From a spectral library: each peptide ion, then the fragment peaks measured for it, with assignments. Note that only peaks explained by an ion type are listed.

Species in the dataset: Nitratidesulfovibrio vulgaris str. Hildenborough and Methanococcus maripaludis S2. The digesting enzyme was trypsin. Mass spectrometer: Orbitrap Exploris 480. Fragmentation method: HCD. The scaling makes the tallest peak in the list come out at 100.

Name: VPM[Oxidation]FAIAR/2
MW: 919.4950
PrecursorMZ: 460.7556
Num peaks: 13
169.134 5 a2
175.119 5 y1
197.129 9 b2
362.696 3 y6^2+
379.223 32 y7-CH4SO^2+
411.221 100 y7^2+
428.755 3 precursor-CH4SO^2+
430.279 10 y4
577.347 36 y5
660.384 17 y6-CH4SO
724.382 18 y6
757.437 7 y7-CH4SO
821.439 6 y7
ID confidence: secure